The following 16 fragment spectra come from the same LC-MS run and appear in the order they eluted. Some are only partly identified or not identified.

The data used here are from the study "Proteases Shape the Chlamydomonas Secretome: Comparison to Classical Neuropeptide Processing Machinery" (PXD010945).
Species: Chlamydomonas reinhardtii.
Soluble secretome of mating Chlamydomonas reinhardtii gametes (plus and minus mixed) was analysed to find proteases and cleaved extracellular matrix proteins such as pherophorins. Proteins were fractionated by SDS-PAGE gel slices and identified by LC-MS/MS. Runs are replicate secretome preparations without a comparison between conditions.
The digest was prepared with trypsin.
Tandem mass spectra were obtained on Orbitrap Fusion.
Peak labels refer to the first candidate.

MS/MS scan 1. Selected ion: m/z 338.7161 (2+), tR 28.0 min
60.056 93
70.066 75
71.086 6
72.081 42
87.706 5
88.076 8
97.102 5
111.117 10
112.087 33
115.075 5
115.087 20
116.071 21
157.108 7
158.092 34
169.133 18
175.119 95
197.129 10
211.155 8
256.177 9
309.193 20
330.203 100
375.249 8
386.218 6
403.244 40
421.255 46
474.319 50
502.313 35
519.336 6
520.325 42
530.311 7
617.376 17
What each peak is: no ion series assigned
ID: no confident match

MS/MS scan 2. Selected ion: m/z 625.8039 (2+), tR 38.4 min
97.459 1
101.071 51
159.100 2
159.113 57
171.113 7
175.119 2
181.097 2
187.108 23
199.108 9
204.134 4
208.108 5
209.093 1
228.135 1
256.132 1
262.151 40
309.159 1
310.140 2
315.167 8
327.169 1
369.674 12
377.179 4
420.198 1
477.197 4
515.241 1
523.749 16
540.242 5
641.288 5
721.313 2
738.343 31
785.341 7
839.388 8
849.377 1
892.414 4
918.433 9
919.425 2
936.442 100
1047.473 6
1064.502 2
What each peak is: no ion series assigned
ID: none found

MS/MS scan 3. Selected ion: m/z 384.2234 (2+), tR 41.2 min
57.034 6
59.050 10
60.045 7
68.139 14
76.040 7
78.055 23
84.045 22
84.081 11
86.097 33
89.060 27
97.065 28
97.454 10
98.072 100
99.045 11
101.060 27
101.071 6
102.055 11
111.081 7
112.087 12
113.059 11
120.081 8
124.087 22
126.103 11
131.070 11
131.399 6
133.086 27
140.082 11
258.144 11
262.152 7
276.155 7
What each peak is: no ion series assigned
ID: none found

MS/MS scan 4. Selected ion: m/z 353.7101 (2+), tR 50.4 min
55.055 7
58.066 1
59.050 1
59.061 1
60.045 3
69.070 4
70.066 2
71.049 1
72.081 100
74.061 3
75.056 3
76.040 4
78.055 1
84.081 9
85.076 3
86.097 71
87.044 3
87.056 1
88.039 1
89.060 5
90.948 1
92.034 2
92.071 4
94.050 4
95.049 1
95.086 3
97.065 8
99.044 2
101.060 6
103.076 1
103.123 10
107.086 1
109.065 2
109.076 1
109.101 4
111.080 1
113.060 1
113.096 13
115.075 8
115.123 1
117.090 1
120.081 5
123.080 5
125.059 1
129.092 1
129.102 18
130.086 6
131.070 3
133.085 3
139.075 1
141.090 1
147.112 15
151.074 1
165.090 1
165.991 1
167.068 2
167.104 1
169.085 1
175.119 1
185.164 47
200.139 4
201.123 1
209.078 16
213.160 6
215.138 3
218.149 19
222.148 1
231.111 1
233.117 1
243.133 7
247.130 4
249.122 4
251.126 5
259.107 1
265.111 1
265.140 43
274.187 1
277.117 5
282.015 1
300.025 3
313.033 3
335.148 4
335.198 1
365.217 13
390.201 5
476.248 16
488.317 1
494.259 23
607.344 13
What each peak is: no ion series assigned
ID: no peptide assigned

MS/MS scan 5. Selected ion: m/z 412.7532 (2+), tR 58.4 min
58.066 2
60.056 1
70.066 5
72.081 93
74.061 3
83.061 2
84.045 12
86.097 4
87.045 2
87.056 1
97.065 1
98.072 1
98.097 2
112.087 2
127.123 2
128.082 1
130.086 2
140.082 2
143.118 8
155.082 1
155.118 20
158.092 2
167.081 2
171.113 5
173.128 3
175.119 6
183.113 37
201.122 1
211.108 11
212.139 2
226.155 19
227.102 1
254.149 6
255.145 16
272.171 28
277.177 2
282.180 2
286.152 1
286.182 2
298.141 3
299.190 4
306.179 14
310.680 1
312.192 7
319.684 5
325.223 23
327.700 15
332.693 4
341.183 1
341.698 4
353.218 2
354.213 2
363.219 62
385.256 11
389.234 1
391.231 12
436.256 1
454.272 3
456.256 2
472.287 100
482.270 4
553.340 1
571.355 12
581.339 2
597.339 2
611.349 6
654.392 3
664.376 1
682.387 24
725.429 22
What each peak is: no ion series assigned
ID: no confident match

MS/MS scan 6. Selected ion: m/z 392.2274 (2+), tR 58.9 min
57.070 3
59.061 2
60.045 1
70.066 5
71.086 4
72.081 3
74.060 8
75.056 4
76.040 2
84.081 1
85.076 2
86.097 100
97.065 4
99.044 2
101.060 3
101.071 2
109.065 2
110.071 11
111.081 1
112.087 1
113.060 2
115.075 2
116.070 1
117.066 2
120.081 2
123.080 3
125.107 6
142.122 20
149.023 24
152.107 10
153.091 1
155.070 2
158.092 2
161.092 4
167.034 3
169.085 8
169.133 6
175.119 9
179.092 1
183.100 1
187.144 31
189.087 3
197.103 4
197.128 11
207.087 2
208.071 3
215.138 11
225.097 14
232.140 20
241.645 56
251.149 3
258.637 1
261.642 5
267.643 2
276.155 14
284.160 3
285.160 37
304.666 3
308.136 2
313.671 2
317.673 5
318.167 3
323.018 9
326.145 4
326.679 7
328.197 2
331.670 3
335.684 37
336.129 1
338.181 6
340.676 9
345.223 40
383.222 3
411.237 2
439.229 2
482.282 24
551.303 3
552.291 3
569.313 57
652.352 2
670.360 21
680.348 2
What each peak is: no ion series assigned
ID: no confident match

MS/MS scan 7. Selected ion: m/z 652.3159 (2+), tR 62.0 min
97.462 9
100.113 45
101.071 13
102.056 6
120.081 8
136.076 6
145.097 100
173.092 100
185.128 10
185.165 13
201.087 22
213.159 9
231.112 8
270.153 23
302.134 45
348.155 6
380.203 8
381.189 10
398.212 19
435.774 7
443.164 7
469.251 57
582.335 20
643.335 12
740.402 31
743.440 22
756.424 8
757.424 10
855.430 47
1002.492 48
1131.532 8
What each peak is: no ion series assigned
ID: no confident match

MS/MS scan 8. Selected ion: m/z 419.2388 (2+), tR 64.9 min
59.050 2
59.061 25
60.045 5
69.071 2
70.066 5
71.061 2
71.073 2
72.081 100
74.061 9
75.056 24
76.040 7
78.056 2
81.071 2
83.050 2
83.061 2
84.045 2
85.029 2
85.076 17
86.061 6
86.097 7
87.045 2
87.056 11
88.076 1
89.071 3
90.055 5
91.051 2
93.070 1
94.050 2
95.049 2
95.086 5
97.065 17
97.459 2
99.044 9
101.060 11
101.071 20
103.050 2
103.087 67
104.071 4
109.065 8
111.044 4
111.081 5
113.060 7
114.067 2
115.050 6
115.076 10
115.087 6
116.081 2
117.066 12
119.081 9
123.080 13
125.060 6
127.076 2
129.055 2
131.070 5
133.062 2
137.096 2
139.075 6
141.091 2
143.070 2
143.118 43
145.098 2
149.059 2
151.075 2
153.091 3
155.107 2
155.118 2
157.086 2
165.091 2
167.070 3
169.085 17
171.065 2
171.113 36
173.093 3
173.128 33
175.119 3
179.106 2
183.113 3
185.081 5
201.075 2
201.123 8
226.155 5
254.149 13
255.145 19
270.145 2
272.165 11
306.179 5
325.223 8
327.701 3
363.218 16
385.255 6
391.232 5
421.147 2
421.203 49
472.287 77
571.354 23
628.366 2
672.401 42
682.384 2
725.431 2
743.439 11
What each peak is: no ion series assigned
ID: unidentified

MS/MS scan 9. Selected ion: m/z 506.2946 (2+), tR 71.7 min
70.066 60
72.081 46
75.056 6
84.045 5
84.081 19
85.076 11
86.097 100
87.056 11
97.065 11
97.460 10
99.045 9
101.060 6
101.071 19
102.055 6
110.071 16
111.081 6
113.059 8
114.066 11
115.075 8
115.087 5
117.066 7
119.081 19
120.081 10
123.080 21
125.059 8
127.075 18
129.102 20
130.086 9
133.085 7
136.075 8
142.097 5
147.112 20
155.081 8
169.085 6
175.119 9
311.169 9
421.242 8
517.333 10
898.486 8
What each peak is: no ion series assigned
ID: not identified

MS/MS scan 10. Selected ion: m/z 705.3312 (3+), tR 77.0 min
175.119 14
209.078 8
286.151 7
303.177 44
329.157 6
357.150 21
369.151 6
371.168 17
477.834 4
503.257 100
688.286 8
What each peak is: y1 = 175.119; y2 = 303.177; y4 = 503.257; y2-NH3 = 286.151
ID: EPEEEVLDQATLEQEAQR
Est. probability: 50%
Runners-up: none in contention

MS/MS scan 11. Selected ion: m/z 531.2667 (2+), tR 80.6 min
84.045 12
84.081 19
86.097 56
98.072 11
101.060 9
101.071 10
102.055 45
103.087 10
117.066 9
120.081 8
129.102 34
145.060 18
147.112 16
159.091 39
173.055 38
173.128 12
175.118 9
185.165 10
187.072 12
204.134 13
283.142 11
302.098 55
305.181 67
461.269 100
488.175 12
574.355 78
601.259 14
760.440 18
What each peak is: no ion series assigned
ID: unknown

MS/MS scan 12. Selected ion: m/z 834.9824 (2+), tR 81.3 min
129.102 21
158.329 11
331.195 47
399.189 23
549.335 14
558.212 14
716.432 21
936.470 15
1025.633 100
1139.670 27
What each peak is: y3 = 331.195; y7 = 716.432; y10 = 1025.633; y11 = 1139.670; y1-H2O = 129.102; b4-H2O = 399.189
ID: VDTTLNPLVASVKPSK
Est. probability: 90%
Runners-up: none in contention
Precursor error: +2.7 ppm; Share of listed intensity explained: 81%; Protein match: Aminotransferase class I/classII large domain-containing protein (CHLRE_02g147302v5, A0A2K3E3U1); Protein positions: 13-28

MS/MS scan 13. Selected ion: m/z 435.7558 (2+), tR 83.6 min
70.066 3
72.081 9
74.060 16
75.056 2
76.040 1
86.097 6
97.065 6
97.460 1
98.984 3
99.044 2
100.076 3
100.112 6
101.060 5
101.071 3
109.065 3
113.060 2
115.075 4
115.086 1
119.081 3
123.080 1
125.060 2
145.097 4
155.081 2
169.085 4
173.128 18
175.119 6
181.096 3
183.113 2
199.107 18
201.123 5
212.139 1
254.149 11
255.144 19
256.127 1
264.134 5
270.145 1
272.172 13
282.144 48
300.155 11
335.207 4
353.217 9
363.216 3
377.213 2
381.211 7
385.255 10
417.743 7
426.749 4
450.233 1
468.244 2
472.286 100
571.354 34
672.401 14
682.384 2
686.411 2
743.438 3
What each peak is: no ion series assigned
ID: not identified

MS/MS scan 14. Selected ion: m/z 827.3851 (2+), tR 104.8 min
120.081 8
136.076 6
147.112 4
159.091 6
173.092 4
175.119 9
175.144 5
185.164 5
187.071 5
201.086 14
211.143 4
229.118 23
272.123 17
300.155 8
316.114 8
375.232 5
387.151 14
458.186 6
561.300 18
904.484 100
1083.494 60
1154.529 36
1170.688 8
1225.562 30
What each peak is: no ion series assigned
ID: unassigned

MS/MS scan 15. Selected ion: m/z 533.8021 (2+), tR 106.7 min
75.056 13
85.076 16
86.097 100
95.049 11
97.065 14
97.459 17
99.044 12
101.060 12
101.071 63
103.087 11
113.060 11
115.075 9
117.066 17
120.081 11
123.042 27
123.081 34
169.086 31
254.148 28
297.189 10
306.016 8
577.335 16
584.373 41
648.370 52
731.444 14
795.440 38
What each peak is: no ion series assigned
ID: none found

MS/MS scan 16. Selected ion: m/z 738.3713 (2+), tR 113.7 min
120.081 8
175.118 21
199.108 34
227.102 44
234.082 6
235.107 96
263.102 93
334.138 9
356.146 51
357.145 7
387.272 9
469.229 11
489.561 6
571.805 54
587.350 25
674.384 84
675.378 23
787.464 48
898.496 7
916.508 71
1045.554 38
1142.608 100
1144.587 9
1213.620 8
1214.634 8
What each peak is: no ion series assigned
ID: no confident match